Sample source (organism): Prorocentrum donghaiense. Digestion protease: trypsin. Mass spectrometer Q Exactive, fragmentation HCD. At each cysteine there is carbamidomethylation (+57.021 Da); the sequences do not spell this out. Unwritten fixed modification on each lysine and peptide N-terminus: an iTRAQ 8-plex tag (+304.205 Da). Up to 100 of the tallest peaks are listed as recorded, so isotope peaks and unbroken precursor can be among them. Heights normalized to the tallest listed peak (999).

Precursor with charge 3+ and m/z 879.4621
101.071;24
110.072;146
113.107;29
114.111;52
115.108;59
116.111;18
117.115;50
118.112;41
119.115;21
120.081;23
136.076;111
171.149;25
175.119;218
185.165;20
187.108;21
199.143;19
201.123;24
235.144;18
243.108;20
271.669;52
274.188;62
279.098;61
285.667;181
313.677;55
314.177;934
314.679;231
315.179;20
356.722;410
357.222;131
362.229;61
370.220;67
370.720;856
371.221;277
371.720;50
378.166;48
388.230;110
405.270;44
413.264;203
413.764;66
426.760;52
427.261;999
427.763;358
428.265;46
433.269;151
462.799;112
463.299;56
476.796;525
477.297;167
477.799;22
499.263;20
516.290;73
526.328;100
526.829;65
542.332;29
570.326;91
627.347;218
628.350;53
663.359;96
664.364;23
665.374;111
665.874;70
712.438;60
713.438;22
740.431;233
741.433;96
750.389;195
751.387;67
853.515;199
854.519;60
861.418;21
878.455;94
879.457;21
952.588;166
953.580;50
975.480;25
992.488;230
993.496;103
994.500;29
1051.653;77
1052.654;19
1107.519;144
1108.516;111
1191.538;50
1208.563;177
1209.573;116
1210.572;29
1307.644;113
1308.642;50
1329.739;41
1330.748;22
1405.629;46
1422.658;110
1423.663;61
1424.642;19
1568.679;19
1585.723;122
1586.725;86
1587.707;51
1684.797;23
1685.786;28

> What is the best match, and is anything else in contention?
GAHGIIVVYDVTDNQSFQNVR, very strong, 99%

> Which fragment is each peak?
y1 (175.12), y2 (274.19), y3 (388.23), y4 (516.29), y5 (663.36), y6 (750.39), y8 (992.49), y9 (1107.52), y10 (1208.56), y11 (1307.64), y12 (1422.66), y13 (1585.72), y14 (1684.80), b1 (362.23), b2 (433.27), b3 (570.33), b3++ (285.67), b4 (627.35), b4++ (314.18), b5 (740.43), b5++ (370.72), b6 (853.52), b6++ (427.26), b7 (952.59), b7++ (476.80), b8 (1051.65), b8++ (526.33), b10 (1329.74), b10++ (665.37), y3-H2O (370.22), y4-NH3 (499.26), y7-NH3 (861.42), y10-NH3 (1191.54), y12-NH3 (1405.63), y13-NH3 (1568.68), a2 (405.27), a3 (542.33), a5 (712.44), precursor+++ (879.46), int. VV-CO (171.15), int. VV (199.14), int. VT (201.12), int. NQ (243.11), int. YD (279.10), int. VYD (378.17), imm(Q) (101.07), imm(H) (110.07), imm(Y) (136.08), reporter (113.11), reporter (114.11), reporter (115.11), reporter (116.11), reporter (117.12), reporter (118.11), reporter (119.12), b4++ isotope (314.68), b4++ 2nd isotope (315.18), b5++ isotope (371.22), b5++ 2nd isotope (371.72), b6++ isotope (427.76), b6++ 2nd isotope (428.27), b7++ isotope (477.30), b7++ 2nd isotope (477.80), b8++ isotope (526.83), b4 isotope (628.35), y5 isotope (664.36), b10++ isotope (665.87), a5 isotope (713.44), b5 isotope (741.43), y6 isotope (751.39), b6 isotope (854.52), y8 isotope (993.50), y8 2nd isotope (994.50), b8 isotope (1052.65), y9 isotope (1108.52), y10 isotope (1209.57), y10 2nd isotope (1210.57), y11 isotope (1308.64), b10 isotope (1330.75), y12 isotope (1423.66), y13 isotope (1586.73), y14 isotope (1685.79)